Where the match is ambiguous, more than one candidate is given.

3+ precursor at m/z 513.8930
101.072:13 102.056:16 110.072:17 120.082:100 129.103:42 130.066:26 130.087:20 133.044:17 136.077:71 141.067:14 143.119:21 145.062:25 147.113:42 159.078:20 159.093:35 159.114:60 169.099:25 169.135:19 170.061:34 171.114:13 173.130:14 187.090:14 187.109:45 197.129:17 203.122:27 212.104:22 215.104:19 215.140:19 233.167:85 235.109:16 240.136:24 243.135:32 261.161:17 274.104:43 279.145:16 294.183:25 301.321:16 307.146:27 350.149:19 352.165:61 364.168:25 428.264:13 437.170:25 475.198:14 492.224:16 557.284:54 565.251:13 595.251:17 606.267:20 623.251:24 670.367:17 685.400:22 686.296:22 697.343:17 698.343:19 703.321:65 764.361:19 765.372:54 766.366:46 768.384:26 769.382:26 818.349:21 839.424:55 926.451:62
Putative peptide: SGEYWVDPNQGC[Carbamidomethyl]K
Posterior probability: 99%
Elemental formula: C66H94N18O23S; Monoisotopic mass: 1538.6460 Da; Precursor mass error: +7.3 ppm; Bond coverage: 11 of 12; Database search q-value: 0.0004; Protein: Collagen alpha-1(III) chain (COL3A1, P02461); Residues: 1274-1286; Organism: Homo sapiens; Order not shown by the fragments: S1-G2
Interpreted peaks:
imm(Q): 101.072
imm(E): 102.056
y1-H2O: 129.103
y1-NH3: 130.087
imm(C(cam)): 133.044
imm(Y): 136.077
b2: 145.062
y1: 147.113
imm(W): 159.093
b3: 274.104
y2: 307.146
y6(2+): 352.165
y3: 364.168
b4: 437.170
y4-NH3: 475.198
y4: 492.224
a5: 595.251
y5: 606.267
b5: 623.251
y6-NH3: 686.296
y6: 703.321
y7: 818.349

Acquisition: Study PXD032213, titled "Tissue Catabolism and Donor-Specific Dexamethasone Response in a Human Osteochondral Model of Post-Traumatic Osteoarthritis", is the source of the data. Sample source (organism): Homo sapiens. Sample details: material: explant culture medium; clinical group: normal (Collins grade 0-1); treatment: mechanical injury + TNF-alpha/IL-6/sIL-6R; dose: 60% strain impact; 25 ng/mL TNF-alpha + 50 ng/mL IL-6 + 250 ng/mL sIL-6R; time: pooled medium days 3-21; medium: low-glucose phenol red-free DMEM. The proteins had been digested by trypsin. The fragmentation method was HCD, and the measurements were made on Q Exactive HF-X.